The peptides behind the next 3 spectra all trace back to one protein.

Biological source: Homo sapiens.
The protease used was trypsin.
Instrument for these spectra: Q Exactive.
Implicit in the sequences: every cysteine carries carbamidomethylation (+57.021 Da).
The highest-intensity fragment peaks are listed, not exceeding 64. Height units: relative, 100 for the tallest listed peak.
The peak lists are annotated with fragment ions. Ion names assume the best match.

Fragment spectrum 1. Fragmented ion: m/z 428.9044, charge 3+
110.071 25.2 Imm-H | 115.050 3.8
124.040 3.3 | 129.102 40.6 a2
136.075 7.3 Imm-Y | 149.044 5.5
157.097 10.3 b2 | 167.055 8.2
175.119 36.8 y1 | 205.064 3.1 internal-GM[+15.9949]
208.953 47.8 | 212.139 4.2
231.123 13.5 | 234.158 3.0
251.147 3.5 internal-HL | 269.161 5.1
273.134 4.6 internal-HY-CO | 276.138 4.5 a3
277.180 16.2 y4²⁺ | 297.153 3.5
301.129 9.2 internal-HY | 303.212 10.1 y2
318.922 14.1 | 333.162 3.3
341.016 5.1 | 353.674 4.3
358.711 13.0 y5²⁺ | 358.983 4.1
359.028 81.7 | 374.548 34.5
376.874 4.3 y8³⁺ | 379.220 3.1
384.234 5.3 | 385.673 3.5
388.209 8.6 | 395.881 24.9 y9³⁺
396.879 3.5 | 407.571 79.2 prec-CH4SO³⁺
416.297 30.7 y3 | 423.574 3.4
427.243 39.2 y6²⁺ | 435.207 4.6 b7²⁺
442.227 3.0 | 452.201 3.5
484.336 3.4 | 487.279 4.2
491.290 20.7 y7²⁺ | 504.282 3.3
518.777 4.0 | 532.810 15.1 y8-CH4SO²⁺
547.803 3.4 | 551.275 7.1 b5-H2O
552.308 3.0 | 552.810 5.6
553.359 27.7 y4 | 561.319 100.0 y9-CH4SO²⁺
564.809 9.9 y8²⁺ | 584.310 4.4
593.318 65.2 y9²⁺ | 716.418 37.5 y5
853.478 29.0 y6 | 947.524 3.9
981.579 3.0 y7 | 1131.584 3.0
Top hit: VGM[+15.9949]KHYHLKR
Estimated confidence: 0.99

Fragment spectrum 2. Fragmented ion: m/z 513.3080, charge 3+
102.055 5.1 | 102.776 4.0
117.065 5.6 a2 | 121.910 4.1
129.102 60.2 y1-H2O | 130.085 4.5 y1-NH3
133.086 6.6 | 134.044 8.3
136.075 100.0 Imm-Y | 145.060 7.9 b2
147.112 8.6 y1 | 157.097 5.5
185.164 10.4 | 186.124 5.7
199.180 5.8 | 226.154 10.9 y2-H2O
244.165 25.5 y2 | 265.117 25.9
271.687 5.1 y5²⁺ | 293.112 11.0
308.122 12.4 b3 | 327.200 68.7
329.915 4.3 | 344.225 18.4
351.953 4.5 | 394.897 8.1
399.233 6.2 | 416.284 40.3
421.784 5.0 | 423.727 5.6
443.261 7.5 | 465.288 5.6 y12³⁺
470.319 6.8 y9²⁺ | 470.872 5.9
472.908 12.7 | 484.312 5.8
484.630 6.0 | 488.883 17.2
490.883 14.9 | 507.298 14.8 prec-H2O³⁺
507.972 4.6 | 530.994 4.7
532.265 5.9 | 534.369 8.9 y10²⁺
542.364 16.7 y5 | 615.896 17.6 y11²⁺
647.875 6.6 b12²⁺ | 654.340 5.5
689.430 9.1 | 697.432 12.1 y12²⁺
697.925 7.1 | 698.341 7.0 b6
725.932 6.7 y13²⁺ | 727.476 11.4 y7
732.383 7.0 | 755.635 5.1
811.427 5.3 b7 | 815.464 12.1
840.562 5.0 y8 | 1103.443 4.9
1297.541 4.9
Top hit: SGYYKVLGKGKLPK
Estimated confidence: 0.99

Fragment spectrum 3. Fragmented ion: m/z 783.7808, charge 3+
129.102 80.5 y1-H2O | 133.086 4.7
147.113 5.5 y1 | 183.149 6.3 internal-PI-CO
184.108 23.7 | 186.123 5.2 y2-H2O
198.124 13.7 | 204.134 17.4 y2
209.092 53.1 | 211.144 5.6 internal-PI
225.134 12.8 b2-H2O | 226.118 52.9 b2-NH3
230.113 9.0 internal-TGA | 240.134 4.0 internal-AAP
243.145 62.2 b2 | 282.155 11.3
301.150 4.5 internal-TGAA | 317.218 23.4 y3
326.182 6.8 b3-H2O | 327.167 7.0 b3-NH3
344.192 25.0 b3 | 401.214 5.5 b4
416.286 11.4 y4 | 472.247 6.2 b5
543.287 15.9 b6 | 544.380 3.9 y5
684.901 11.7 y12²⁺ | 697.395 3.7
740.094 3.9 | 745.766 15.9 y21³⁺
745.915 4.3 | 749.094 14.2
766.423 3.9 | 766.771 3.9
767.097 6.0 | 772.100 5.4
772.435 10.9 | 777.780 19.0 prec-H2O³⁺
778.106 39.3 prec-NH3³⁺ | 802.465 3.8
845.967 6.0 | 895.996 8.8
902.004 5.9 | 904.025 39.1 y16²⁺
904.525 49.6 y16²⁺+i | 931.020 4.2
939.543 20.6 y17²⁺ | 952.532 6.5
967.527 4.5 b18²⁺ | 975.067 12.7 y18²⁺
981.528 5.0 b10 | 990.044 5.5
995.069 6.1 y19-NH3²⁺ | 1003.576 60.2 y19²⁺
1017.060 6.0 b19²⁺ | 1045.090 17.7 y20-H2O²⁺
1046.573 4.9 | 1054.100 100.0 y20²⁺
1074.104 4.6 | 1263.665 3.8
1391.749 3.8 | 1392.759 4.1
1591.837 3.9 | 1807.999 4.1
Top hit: NKTGAAPIIDVVRSGYYKVLGK
Estimated confidence: 0.99

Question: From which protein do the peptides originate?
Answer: Large ribosomal subunit protein uL15 (RPL27A, P46776).

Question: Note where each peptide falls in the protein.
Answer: VGMKHYHLKR (56-65), NKTGAAPIIDVVRSGYYKVLGK (93-114), SGYYKVLGKGKLPK (106-119).

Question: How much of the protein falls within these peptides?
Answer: Sequence coverage: 37/148 residues, 25%.